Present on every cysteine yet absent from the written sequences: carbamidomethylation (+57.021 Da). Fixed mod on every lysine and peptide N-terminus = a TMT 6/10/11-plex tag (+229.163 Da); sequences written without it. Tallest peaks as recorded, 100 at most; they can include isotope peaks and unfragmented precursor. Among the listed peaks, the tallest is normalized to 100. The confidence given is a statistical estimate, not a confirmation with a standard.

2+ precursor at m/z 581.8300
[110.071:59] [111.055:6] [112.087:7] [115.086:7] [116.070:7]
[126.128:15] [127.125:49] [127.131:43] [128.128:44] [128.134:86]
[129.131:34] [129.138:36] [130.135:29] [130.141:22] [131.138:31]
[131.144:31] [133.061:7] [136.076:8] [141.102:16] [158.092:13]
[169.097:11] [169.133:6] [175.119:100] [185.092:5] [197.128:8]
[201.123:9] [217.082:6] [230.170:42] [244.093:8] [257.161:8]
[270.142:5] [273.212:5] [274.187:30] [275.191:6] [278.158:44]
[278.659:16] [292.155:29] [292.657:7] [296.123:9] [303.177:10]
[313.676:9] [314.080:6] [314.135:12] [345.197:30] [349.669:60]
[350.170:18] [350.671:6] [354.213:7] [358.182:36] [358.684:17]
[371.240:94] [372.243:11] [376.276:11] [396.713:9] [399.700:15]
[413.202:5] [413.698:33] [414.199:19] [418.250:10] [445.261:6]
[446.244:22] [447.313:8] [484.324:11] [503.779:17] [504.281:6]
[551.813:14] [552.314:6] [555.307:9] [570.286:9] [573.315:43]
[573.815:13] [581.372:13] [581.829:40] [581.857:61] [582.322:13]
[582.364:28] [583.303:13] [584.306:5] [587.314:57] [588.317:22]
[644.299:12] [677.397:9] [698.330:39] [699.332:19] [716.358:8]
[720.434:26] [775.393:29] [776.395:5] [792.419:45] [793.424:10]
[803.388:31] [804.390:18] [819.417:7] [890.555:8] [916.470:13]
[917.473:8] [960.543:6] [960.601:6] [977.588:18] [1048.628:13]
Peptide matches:
#1 FGSRDPVR	0.90
PTMs: only the fixed ones
Theoretical neutral mass: 1161.6457 Da
Precursor mass error: -0.3 ppm
Backbone bonds with an ion: 4 of 7
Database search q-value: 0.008
Protein match: Glycogen phosphorylase, muscle form (Pygm, Q9WUB3)
Organism: Mus musculus
Order not fixed by the main ion series: F1-R4
Labelled peaks: Imm-R-NH3 at 112.087 | reporter at 126.128 | reporter at 127.125 | reporter at 127.131 | reporter at 128.128 | reporter at 128.134 | reporter at 129.131 | reporter at 129.138 | reporter at 130.135 | reporter at 130.141 | reporter at 131.138 | reporter at 131.144 | y1-NH3+ at 158.092 | y1+ at 175.119 | whole tag at 230.170 | y2-NH3+ at 257.161 | y2+ at 274.187 | y2+ isotope at 275.191 | y3-NH3+ at 354.213 | y3+ at 371.240 | y3+ isotope at 372.243 | b5++ at 396.713 | prec-NH3++ at 573.315 | prec-NH3++ isotope at 573.815 | prec++ at 581.829 | b4+ at 677.397 | b5-NH3+ at 775.393 | b5-NH3+ isotope at 776.395 | b5+ at 792.419 | b5+ isotope at 793.424

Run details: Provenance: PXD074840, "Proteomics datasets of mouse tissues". The material is from Mus musculus. Conditions of this sample: strain: C57BL/6N; sex: male and female mixed in TMT set. The peptides come from proteins digested with trypsin. Recorded with HCD fragmentation (instrument: Orbitrap Exploris 240).